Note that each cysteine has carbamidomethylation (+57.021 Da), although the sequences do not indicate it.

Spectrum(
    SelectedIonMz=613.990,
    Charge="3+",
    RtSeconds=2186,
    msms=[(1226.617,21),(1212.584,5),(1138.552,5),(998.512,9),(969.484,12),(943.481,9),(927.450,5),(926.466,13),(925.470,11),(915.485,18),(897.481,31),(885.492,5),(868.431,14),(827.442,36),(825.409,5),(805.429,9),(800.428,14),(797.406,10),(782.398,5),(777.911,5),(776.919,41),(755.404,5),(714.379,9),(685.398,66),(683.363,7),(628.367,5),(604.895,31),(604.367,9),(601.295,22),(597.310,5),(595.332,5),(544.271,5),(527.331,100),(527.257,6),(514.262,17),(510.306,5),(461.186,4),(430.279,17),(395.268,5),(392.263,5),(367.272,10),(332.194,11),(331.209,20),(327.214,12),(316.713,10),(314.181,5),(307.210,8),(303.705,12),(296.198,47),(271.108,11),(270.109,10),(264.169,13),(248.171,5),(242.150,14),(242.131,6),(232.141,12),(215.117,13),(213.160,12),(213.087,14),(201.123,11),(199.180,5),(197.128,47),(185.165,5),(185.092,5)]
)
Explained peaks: 232.141 = y2+ +GR, 331.209 = y3+ +V, 430.279 = y4+ +V, 527.331 = y5+ +P, 264.169 = y5++, 685.398 = y7+ +GT, 800.428 = y8+ +D, 897.481 = y9+ +P, 1226.617 = y12+ +PMT, 776.919 = y15++ +GLR, 827.442 = y16++ +T, 943.481 = b8+, 1212.584 = b11+ +PDG, 215.117 = y2-NH3+, 314.181 = y3-NH3+, 510.306 = y5-NH3+, 597.310 = b5-NH3+, 825.409 = b7-NH3+, 925.470 = b8-H2O+, 915.485 = a8+, 185.092 = internal-PD-CO, 197.128 = internal-PV, 213.087 = internal-PD, 270.109 = internal-PDG, 296.198 = internal-PVV, 327.214 = internal-GLR
Ranked matches:
1. WTGLRPMTPDGTPVVGR (confident)
Modifications: none
Matched intensity: 62%
Bonds covered: 11 of 16
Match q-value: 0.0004
Precursor neutral mass: 1838.948 Da

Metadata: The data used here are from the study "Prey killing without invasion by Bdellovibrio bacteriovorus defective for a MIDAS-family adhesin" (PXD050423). The sample: organism: Escherichia coli prey with Bdellovibrio bacteriovorus predator; strain: B. bacteriovorus HD100 Δbd0875 on E. coli S17-1; material: empty bdelloplasts enriched by Percoll gradient; genotype: predator deletion of bd0875 (MIDAS adhesin). Proteins were cut into peptides with trypsin. Fragment spectra were generated by HCD and measured on Q Exactive.